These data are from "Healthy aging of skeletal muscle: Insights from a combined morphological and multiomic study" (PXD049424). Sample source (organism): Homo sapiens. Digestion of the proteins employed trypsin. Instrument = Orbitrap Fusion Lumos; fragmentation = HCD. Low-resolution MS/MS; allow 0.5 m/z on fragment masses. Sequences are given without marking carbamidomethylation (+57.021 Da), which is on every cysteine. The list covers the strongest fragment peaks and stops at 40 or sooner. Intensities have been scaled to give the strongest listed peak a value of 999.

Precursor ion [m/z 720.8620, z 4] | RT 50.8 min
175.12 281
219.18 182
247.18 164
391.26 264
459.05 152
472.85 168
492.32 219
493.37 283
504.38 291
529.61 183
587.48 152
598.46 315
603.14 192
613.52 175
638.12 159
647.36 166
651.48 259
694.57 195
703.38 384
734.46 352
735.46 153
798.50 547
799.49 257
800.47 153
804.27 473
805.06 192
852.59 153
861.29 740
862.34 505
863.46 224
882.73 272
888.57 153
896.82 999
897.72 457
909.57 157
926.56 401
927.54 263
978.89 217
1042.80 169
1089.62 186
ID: KRQEAPPHIFSISDNAYQFM(ox)LTDR 99%
Modifications: oxidation on M20 | Chemical formula: C127H194N36O39S | Error: +5.7 ppm | Bonds covered: 14 of 23 | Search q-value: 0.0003 | Measured neutral mass: 2879.419 Da | Stretches of unproven order: K1-A5, P6-H8, S11-I12, S13-D14, T22-D23
Interpreted peaks: 175.12 y1, 391.26 y3, 472.85 b8++, 504.38 y4, 529.61 b9++, 598.46 b16+++, 603.14 b10++, 613.52 b5, 638.12 y10++, 651.48 y5, 703.38 b12++, 798.50 y6, 799.49 y6 M+1, 804.27 b14++, 861.29 b15++, 896.82 b16++, 909.57 y7-NH3, 926.56 y7, 1089.62 y8